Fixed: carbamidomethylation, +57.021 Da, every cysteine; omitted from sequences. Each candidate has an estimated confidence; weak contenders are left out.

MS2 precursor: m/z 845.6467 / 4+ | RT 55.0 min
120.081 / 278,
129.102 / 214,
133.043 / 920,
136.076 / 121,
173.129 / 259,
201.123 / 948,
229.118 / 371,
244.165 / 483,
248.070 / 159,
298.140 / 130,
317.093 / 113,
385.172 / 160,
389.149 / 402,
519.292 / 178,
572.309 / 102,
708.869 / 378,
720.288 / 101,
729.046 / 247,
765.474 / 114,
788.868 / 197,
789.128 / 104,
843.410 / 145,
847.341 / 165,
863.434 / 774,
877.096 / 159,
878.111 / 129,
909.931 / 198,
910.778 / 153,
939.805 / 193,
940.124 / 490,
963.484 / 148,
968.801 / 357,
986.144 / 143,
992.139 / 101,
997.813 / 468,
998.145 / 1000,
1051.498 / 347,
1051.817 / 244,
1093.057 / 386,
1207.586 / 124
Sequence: DLCSSSTTNNDPYAKPPDTPRPVMTDQFPK
Est. probability: 0.90
Modifications: only the fixed ones | Molecular formula: C144H223N39O51S2 | Explained intensity: 71% | Backbone bonds with an ion: 12 of 29 | Source protein: Histone-lysine N-methyltransferase 2C (KMT2C, Q8NEZ4) | Stretches of unproven order: D1-L2, N10-D11, P12-K15, P16-D18, T19-D26, Q27-F28, P29-K30
Matched peaks:
120.081 imm(F)
129.102 y1-H2O
133.043 imm(C(cam))
136.076 imm(Y)
201.123 a2
229.118 b2
244.165 y2
248.070 int(CS)
389.149 b3
519.292 y4
708.869 y12++
729.046 y19+++
843.410 y22+++
863.434 y15++
877.096 y23+++
910.778 y24+++
968.801 y26+++
997.813 y27+++
998.145 y27+++ iso1
1093.057 y19++
1207.586 y21++

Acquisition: Sample from Homo sapiens. Sample details: extract: whole proteome; method: triplex SILAC (light/medium/heavy), basic reversed-phase fractionation, Q Exactive; silac mix: light DMSO, medium lenalidomide 1 uM, heavy lenalidomide 10 uM; fraction: 01. Digestion protease: trypsin. Fragmented using HCD.